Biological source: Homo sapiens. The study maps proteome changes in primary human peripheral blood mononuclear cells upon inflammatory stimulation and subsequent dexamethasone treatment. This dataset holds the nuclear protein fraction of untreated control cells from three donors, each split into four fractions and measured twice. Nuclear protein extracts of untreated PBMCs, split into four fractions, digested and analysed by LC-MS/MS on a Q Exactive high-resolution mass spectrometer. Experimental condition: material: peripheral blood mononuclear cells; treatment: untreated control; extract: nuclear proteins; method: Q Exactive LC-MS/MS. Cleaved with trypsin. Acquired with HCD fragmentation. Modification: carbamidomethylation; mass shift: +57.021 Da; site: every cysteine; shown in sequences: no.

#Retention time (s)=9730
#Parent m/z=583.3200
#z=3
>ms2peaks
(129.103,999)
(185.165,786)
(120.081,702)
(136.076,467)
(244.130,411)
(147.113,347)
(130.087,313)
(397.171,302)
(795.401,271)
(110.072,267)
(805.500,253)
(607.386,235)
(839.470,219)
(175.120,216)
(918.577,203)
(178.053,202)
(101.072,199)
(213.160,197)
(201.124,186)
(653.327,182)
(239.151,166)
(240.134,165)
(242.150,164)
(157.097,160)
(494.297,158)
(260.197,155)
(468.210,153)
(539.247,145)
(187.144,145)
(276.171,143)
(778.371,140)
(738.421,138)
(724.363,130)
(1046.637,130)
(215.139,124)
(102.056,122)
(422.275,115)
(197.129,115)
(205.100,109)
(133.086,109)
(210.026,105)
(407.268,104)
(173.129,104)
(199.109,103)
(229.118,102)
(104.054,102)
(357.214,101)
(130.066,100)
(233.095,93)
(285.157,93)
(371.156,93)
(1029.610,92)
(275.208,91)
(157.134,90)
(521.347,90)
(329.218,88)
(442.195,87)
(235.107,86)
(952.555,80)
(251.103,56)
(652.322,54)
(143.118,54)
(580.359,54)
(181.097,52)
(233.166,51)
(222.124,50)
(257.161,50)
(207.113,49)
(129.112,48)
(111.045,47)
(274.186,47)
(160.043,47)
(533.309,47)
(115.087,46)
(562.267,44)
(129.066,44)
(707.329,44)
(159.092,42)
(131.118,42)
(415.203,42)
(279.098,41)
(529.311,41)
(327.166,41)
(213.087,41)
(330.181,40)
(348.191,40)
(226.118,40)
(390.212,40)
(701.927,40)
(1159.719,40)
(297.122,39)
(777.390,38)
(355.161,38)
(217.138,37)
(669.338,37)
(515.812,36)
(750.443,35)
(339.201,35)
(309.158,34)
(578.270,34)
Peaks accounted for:
- y1 +K, 147.113
- y2 +I, 260.197
- y3 +F, 407.268
- y4 +S, 494.297
- y5 +L, 607.386
- y6 +M, 738.421
- y7 +T, 839.470
- y8 +L, 952.555
- b2 +KQ, 257.161
- b6, 653.327
- b6²⁺, 327.166
- b7 +A, 724.363
- b8 +A, 795.401
- y1-H2O, 129.103
- y1-NH3, 130.087
- b2-H2O, 239.151
- b2-NH3, 240.134
- b8-H2O, 777.390
- b8-NH3, 778.371
- LSF-H2O internal, 330.181
- LSF internal, 348.191
- AALT internal, 357.214
- PSDA internal, 371.156
- PPSD internal, 397.171
- PSDAA internal, 442.195
- PPSDA internal, 468.210
- PPSDAA internal, 539.247
- imm. Q, 101.072
- imm. M, 104.054
- imm. F, 120.081
Peptide candidates:
1. KQPPSDAALTMLSFIK picked at isotope +1 - 90%
Formula: C79H131N19O23S | Calculated monoisotopic mass: 1745.9386 Da | Share of listed intensity explained: 44% | Bonds covered: 11 of 15 | Organism: Homo sapiens | Measured neutral mass: 1746.938 Da (M+1 peak) | Stretches of unproven order: K1-Q2, P3-D6